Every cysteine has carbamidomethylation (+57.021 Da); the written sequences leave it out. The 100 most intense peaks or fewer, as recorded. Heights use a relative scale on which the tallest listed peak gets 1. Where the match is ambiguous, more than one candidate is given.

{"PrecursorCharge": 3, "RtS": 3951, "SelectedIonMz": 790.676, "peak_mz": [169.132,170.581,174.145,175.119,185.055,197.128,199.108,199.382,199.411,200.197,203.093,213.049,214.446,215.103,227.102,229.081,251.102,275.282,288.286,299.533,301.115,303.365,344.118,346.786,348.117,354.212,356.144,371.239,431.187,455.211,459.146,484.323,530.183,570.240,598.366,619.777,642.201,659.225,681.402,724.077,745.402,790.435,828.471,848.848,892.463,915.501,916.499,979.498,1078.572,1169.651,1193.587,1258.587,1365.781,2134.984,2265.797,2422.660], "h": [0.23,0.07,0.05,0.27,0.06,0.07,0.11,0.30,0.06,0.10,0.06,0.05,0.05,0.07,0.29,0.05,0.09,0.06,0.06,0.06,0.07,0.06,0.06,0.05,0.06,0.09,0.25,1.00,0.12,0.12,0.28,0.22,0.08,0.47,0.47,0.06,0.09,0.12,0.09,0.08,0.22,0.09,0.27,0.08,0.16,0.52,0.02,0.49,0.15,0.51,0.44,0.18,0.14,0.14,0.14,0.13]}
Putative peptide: DNNDAEPEEVDYSFM(ox)NLPVR
Match probability: 99%
Elemental formula: C100H148N26O39S; Intensity explained: 62%; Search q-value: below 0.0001; Observed mass: 2369.006 Da; Order not shown by the fragments: D1-N3, P7-Y12, P18-V19
Interpreted peaks: y1 at 175.119; b2-NH3 at 213.049; int(NDA) at 301.115; b3 at 344.118; y3-NH3 at 354.212; int(EPE) at 356.144; y3 at 371.239; int(PEEV) at 455.211; b4 at 459.146; y4 at 484.323; b5 at 530.183; int(PEEVD) at 570.240; y5 at 598.366; b6-NH3 at 642.201; b6 at 659.225; y6-CH4SO at 681.402; y6 at 745.402; y7-CH4SO at 828.471; y7 at 892.463; y8-CH4SO at 915.501; y8-CH4SO 13C at 916.499; y8 at 979.498; y9-CH4SO at 1078.572; y10-CH4SO at 1193.587

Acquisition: Source species: Schistosoma mansoni. Reanalysis of shotgun proteomics data from dissected esophageal fragments of adult Schistosoma mansoni worms, aimed at characterising esophageal gland proteins (such as MEG proteins) as potential vaccine antigens. The original design compared esophageal fragments with the posterior male body as a reference proteome. The sample: material: esophageal fragment of adult worm; time: adult, 45 days after mouse infection. The protein sample was treated with trypsin for digestion. Instrument of acquisition: Q Exactive HF.